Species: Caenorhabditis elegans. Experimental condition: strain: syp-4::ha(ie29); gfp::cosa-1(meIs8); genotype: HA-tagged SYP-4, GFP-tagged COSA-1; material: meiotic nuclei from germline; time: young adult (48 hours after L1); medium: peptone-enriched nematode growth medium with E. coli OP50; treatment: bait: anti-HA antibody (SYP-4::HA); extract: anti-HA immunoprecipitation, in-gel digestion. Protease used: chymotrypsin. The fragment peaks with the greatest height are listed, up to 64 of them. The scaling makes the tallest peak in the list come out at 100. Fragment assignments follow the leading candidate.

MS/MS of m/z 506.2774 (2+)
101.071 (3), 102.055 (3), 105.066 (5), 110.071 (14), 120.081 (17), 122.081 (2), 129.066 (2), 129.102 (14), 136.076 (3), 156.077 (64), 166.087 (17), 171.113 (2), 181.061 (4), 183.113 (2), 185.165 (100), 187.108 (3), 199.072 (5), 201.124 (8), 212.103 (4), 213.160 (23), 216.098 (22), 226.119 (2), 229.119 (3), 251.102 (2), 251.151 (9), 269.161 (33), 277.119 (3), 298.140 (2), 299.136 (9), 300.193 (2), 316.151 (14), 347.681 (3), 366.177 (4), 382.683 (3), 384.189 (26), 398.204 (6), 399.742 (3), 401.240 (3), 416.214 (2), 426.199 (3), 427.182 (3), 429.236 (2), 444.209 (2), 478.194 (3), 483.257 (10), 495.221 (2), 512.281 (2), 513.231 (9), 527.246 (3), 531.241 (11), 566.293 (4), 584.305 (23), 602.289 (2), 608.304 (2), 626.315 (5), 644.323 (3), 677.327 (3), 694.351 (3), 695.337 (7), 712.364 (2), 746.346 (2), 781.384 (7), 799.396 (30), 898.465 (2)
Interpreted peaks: y1 at 156.077; y2 at 269.161; y3 at 384.189; y4 at 483.257; y5 at 584.305; y6 at 712.364; y7 at 799.396; y8 at 898.465; b2 at 213.160; b3 at 300.193; y2-18 at 251.151; y3-18 at 366.177; y5-18 at 566.293; y6-18 at 694.351; y6-17 at 695.337; y6-18(2+) at 347.681; y7-18 at 781.384; a2 at 185.165; int. TV-18 at 183.113; int. VS at 187.108; int. TV at 201.124; int. SQ at 216.098; int. DL at 229.119; int. TVD-18 at 298.140; int. TVD at 316.151; int. VSQT at 416.214; int. TVDL at 429.236; int. QTVD at 444.209; imm. Q at 101.071; imm. H at 110.071
Sequences that fit:
  LVSQTVDLH (near certain)
Modified residues: none
Chemical formula: C44H74N12O15
Calculated mass: 1010.5397 Da
Mass error: +0.6 ppm
Backbone bonds with an ion: 8 of 8
Taxon: Caenorhabditis elegans
Precursor neutral mass: 1010.540 Da
Order not fixed by the main ion series: none